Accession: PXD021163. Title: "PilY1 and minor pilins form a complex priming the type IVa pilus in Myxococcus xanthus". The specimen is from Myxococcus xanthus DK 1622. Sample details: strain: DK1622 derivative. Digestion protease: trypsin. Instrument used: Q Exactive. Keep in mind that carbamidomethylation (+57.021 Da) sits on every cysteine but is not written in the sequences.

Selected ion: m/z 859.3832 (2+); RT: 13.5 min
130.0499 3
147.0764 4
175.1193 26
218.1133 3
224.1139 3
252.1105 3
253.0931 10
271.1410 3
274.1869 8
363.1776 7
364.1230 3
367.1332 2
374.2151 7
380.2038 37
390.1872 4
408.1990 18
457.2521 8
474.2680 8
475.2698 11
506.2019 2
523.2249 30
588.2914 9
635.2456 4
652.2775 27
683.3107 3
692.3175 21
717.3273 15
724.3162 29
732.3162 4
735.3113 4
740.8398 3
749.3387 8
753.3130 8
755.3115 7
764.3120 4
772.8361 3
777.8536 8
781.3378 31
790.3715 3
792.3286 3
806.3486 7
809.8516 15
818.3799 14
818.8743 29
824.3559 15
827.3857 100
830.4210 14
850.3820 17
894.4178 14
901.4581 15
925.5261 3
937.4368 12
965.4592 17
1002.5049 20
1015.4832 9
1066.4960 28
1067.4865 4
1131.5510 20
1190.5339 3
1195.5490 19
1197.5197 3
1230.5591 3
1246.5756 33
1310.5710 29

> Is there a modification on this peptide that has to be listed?
Yes. Modification list: oxidation on M12.

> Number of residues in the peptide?
The peptide has 15 residues.

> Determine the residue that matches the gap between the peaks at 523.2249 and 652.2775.
The residue mass of glutamate (E) is 129.0426, which matches the gap of 129.0526.

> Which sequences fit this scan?
VGNHDETAIEMM[Oxidation]QAR
ID confidence: 0.95
Alternative assignments: VGNHDETAIEM[Oxidation]MQAR, 0.05
The peaks do not settle the modification site.

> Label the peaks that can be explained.
175.1193 (y1), 224.1139 (internal NH-28), 252.1105 (internal NH), 253.0931 (internal HD), 271.1410 (b3), 374.2151 (y3), 380.2038 (a4), 390.1872 (b4-18), 408.1990 (b4), 457.2521 (y4-64), 506.2019 (b5-17), 523.2249 (b5), 588.2914 (y5-64), 635.2456 (b6-17), 652.2775 (b6), 692.3175 (y12-64^2+), 724.3162 (y12^2+), 735.3113 (b7-18), 753.3130 (b7), 764.3120 (y6-17), 772.8361 (y13-17^2+), 777.8536 (y14-64^2+), 781.3378 (y6), 806.3486 (b8-18), 809.8516 (y14^2+), 824.3559 (b8), 827.3857 (precursor-64^2+), 830.4210 (y7-64), 850.3820 (precursor-18^2+), 894.4178 (y7), 901.4581 (y8-64), 937.4368 (b9), 965.4592 (y8), 1002.5049 (y9-64), 1066.4960 (b10), 1131.5510 (y10-64), 1195.5490 (y10), 1197.5197 (b11), 1246.5756 (y11-64), 1310.5710 (y11)

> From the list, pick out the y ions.
y1, y3, y6, y7, y8, y10, y11, y12 and y14.

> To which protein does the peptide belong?
Lipoprotein (MXAN_7333, Q1CVX7), residues 74 to 88.

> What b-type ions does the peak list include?
b3, b4, b5, b6, b7, b8, b9, b10 and b11.

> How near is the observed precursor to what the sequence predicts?
Taking 859.3853 as the calculated m/z, the error equals -2.4 ppm.